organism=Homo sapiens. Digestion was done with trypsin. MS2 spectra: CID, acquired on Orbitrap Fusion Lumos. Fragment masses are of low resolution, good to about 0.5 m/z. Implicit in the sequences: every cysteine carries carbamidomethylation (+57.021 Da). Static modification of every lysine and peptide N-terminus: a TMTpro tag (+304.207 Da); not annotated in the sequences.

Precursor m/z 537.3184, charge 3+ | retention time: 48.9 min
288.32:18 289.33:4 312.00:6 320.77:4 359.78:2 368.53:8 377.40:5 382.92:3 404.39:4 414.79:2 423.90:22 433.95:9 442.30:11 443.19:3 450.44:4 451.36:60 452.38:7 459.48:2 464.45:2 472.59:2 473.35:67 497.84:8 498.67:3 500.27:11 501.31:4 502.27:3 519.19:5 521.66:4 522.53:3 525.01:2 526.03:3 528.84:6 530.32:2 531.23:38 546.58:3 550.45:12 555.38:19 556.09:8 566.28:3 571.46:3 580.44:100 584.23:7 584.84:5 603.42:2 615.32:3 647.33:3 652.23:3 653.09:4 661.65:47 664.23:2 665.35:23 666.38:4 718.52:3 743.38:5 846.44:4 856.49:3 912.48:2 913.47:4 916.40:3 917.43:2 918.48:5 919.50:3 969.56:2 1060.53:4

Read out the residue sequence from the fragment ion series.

The 3+ precursor at m/z 537.3184 corresponds to a neutral mass of 1608.933 Da.

y series (read from the C-terminus; start 19.018, water plus a proton):
y1 451.36: +432.34 = K(+304.21)
y2 550.45: +99.09 = V
y3 665.35: +114.90 = D
MH+ - last y ion: 944.59 = an unassigned stretch

b series from the N-terminal end, starting value H+ (1.007):
b1 404.39: +403.38 = V with the terminal +304.21
b3 603.42: +199.03 = a gap that could be A + Q
b4 718.52: +115.10 = D
b5 846.44: +127.92 = Q
b7 1060.53: +214.09 = a gap that could be D + V, or L/I + T
The whole peptide (MH+ - H2O) lies 531.40 above the last b ion, matching a gap that could be K(+304.21) + V

The complement of y 665.35 lies 99.16 from b 846.44: V

Together the steps give V[199.03]DQVDVK, with each open stretch written as its mass.

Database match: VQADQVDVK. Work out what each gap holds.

Gap 199.03 -> QA (199.096)
Its calculated mass is 1608.933 Da, and the precursor gives 1608.933.

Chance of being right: 0.99
Matched peaks: {"y4^2+": 382.92, "b1": 404.39, "b5^2+": 423.90, "y1": 451.36, "y1 isotope": 452.38, "b6^2+": 473.35, "y2": 550.45, "b8^2+": 580.44, "b3": 603.42, "y3": 665.35, "y3 isotope": 666.38, "b4": 718.52, "b5": 846.44, "b7": 1060.53}